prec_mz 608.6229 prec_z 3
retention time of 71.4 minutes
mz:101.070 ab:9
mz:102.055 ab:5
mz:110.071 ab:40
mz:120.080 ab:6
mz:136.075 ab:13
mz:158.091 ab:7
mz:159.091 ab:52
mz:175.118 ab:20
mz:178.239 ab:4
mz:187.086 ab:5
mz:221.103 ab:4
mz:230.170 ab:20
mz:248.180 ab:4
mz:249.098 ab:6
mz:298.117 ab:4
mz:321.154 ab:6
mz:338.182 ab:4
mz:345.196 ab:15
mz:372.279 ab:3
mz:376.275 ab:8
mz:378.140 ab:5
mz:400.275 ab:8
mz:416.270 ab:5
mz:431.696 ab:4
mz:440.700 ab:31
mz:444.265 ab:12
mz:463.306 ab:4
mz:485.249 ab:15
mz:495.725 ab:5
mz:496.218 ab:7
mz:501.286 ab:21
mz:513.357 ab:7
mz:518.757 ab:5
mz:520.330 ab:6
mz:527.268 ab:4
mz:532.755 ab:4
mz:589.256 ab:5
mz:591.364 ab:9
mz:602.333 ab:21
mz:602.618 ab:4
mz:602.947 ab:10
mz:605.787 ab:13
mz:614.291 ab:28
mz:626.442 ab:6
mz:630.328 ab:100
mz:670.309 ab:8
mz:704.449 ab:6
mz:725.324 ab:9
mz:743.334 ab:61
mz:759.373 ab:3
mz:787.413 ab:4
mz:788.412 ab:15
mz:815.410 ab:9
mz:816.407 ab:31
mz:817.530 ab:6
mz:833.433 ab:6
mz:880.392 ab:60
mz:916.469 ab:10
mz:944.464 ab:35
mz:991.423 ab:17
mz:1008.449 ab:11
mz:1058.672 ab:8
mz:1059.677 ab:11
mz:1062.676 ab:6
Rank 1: (+229.16)-DVGEWQHEEFYR (0.99)
Formula: C80[13C]4H115N20[15N]O25; Taxon: Felis catus; Neutral mass: 1822.847 Da; Order not shown by the fragments: none
Peak annotations: 630.328 b_4; 743.334 y_5; 880.392 y_6; 159.091 imm W; 110.071 imm H; 944.464 b_6; 440.700 y_6++; 816.407 b_5; 614.291 y_4; 501.286 b_3; 602.333 a_4; 230.170 intact tag; 175.118 y_1; 991.423 y_7-NH3; 788.412 a_5; 485.249 y_3; 345.196 b_1; 605.787 b_8++; 136.075 imm Y; 444.265 b_2; 1008.449 y_7; 602.947 precursor-NH3+++; 916.469 a_6; 725.324 y_5-H2O; 101.070 imm Q; 670.309 b_9++; 496.218 y_7-NH3++; 158.091 y_1-NH3; 321.154 y_2-NH3; 120.080 imm F; 495.725 y_7-H2O++; 102.055 imm E; 589.256 y_8-NH3++; 416.270 a_2; 532.755 b_7-NH3++; 338.182 y_2; 431.696 y_6-H2O++; 602.618 precursor-H2O+++

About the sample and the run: Organism: Felis catus. Sample conditions: material: kidney cortex. Proteins were subjected to digestion with trypsin. Instrument of acquisition: Orbitrap Fusion Lumos.